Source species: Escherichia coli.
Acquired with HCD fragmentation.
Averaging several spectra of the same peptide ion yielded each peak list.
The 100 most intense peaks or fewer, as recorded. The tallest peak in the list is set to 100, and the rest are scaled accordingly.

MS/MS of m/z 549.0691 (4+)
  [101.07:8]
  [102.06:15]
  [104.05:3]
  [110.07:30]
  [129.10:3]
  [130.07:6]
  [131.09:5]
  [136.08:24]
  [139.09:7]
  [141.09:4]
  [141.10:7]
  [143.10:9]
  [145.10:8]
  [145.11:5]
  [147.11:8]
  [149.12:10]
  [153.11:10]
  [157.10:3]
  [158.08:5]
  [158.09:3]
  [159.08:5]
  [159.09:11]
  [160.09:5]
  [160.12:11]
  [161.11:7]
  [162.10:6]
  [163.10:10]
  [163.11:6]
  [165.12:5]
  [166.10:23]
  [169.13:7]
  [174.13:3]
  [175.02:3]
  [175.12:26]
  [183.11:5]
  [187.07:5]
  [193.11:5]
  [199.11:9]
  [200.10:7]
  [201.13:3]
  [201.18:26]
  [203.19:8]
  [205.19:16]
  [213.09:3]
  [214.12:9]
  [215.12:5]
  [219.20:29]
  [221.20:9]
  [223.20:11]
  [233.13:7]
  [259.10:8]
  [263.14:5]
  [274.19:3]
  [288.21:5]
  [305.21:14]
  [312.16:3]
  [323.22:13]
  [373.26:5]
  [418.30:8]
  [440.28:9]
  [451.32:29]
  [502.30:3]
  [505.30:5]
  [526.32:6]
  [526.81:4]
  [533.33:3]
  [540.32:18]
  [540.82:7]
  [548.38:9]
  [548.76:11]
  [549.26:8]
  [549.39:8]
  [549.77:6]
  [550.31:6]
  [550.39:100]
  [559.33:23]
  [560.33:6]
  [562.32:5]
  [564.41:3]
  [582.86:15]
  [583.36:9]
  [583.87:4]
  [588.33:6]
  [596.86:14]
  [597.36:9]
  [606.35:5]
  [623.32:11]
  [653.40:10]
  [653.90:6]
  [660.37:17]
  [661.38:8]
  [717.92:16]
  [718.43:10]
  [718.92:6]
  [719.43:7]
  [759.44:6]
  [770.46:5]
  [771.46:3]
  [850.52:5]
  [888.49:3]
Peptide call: [+304.2054]-LYRPGTSILEVTGEVVR (near certain, 99%)
Matched intensity: 28%; Bond coverage: 11 of 16; Protein's organism: Escherichia coli; Order not shown by the fragments: Y2-S7
Ion assignments: 175.12 is y1 | 274.19 is y2 | 373.26 is y3 | 502.30 is y4 | 559.33 is y5 | 660.37 is y6 | 759.44 is y7 | 888.49 is y8 | 418.30 is b1 | 540.32 is b7++ | 596.86 is b8++ | 653.40 is b9++ | 717.92 is b10++ | 158.09 is y1-NH3 | 102.06 is immonium E | 136.08 is immonium Y | 305.21 is intact tag | 540.82 is b7++ iso1 | 560.33 is y5 iso1 | 597.36 is b8++ iso1 | 653.90 is b9++ iso1 | 661.38 is y6 iso1 | 718.43 is b10++ iso1 | 718.92 is b10++ iso2 | 719.43 is b10++ iso3